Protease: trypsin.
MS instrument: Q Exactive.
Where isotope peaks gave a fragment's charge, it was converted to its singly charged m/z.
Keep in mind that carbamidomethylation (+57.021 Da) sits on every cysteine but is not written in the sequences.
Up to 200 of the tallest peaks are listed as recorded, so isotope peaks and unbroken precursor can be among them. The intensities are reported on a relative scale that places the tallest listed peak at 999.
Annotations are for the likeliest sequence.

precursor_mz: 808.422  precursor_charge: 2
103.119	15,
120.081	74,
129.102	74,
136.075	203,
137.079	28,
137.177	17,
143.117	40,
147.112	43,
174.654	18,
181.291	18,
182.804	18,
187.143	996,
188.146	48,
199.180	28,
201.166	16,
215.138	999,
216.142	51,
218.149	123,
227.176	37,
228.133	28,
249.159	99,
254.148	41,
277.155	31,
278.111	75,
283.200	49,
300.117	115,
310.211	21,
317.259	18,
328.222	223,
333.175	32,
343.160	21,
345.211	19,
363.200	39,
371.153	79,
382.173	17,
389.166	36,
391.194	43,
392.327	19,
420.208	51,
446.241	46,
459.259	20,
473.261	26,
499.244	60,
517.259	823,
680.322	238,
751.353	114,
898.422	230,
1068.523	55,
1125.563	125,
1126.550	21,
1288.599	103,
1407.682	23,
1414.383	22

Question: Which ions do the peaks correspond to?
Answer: 147.112 = y1 +K; 420.208 = y4 +ADS; 517.259 = y5 +P; 680.322 = y6 +Y; 751.353 = y7 +A; 898.422 = y8 +F; 1068.523 = y10 +GL; 1125.563 = y11 +G; 1288.599 = y12 +Y; 215.138 = b2 +TL; 328.222 = b3 +L; 129.102 = y1-H2O; 499.244 = y5-H2O; 310.211 = b3-H2O; 187.143 = a2; 199.180 = LL-CO internal; 227.176 = LL internal; 228.133 = GGL internal; 249.159 = LY-CO internal; 277.155 = LY internal; 278.111 = YGG internal; 371.153 = PADS internal; 382.173 = FAY internal; 391.194 = LYGG internal; 120.081 = imm F; 136.075 = imm Y; 137.079 = imm Y isotope; 188.146 = a2 isotope; 216.142 = b2 isotope

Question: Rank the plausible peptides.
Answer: TLLYGGLFAYPADSK (almost certain)

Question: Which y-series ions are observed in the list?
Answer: y1, y4, y5, y6, y7, y8, y10, y11 and y12.

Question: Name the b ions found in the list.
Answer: b2 and b3.

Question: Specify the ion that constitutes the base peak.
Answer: Peak m/z 215.138 -> b2: the first 2 residues (TL), charge 1+.